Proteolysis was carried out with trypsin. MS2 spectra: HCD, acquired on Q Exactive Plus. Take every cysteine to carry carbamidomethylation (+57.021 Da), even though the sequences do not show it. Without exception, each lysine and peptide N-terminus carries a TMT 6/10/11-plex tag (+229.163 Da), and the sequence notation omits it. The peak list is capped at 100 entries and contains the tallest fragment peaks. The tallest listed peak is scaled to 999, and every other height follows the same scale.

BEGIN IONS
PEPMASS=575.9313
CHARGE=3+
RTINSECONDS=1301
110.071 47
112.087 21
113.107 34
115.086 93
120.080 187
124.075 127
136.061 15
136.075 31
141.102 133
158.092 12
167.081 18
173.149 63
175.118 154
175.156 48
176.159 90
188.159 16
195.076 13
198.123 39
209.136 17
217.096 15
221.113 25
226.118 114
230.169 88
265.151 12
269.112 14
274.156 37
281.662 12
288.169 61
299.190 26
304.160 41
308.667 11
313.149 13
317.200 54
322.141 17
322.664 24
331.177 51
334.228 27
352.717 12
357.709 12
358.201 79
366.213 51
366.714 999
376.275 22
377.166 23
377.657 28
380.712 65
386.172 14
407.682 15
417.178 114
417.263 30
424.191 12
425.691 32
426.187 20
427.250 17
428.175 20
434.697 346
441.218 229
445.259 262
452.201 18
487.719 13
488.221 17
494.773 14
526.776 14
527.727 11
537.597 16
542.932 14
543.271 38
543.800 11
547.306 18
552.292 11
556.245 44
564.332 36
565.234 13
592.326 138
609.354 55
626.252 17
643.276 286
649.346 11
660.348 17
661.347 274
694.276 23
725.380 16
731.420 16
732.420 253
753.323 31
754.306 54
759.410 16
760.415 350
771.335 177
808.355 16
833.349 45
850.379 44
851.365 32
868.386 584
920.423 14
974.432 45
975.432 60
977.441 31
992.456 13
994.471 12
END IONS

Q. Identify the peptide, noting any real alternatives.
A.
1. SQFS[Phospho]VPQSDHER (prob. 99%)

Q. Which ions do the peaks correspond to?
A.
175.118  y(1)
304.160  y(2)
441.218  y(3)
221.113  y(3)++
556.245  y(4)
643.276  y(5)
322.141  y(5)++
771.335  y(6)
386.172  y(6)++
868.386  y(7)
434.697  y(7)++
317.200  b(1)
445.259  b(2)
592.326  b(3)
158.092  y(1)-NH3
424.191  y(3)-NH3
626.252  y(5)-NH3
753.323  y(6)-H2O
754.306  y(6)-NH3
377.166  y(6)-H2O++
377.657  y(6)-NH3++
850.379  y(7)-H2O
851.365  y(7)-NH3
425.691  y(7)-H2O++
426.187  y(7)-NH3++
427.250  b(2)-H2O
661.347  b(4)-H3PO4
760.415  b(5)-H3PO4
417.263  a(2)
564.332  a(3)
543.271  precursor-H3PO4+++
198.123  PQ-CO internal
226.118  PQ internal
313.149  PQS internal
428.175  PQSD internal
565.234  PQSDH internal
694.276  PQSDHE internal
110.071  immonium H
112.087  immonium R-NH3
120.080  immonium F
230.169  cleaved tag

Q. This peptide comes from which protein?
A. Receptor-interacting protein 1 (ripk1l, Q0MSH9), residues 455 to 466.